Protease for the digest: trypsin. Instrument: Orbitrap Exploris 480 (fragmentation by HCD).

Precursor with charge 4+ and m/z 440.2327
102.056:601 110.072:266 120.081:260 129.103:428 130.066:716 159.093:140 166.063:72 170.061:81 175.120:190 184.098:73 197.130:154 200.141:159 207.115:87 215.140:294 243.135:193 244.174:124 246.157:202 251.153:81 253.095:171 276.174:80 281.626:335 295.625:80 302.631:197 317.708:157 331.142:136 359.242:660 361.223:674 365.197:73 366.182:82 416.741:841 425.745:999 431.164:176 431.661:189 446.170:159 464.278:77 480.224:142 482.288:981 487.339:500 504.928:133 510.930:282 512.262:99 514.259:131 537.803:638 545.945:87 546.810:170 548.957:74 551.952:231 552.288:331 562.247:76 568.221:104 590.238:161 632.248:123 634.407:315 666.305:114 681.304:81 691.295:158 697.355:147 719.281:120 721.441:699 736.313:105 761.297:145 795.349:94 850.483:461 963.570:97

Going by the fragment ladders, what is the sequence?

From precursor m/z 440.2327 and charge 4+, the neutral mass comes to 1756.902 Da.

y ions in order from the C-terminus, measured from water plus a proton (19.018):
y1 175.120: +156.102 = R
y2 246.157: +71.037 = A
y3 359.242: +113.085 = L/I
y4 487.339: +128.097 = K
y5 634.407: +147.068 = F
y6 721.441: +87.034 = S
y7 850.483: +129.042 = E
y8 963.570: +113.087 = L/I
Subtract the last y ion from the whole peptide (MH+): 794.34 = a gap of unknown composition

b ions: N-terminus first, starting mass one proton (1.007):
b ion 365.197: +364.190 = a gap of unknown composition
b ion 480.224: +115.027 = D
b ion 666.305: +186.081 = W
b ion 795.349: +129.044 = E

What the steps support is [gap 364.190]DWELESFKLAR; they leave the rest open. Leu and Ile weigh the same, so both are written L.

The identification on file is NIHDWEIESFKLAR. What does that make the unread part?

NIH weighs 364.186, for the gap of 364.190.
Calculated mass 1756.890 Da; observed 1756.902 Da.

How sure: confident
Matched peaks: 175.120 [y1], 246.157 [y2], 359.242 [y3], 487.339 [y4], 244.174 [y4^2], 634.407 [y5], 317.708 [y5^2], 721.441 [y6], 361.223 [y6^2], 850.483 [y7], 425.745 [y7^2], 963.570 [y8], 482.288 [y8^2], 546.810 [y9^2], 697.355 [y11^2], 510.930 [y12^3], 365.197 [b3], 480.224 [b4], 666.305 [b5], 795.349 [b6], 504.928 [b12^3], 416.741 [y7-18^2], 537.803 [y9-18^2], 200.141 [a2], 215.140 [int EI-28], 243.135 [int EI], 251.153 [int IH], 253.095 [int HD], 276.174 [int FK], 366.182 [int IHD], 568.221 [int HDWE], 102.056 [imm. E], 110.072 [imm. H], 120.081 [imm. F], 159.093 [imm. W]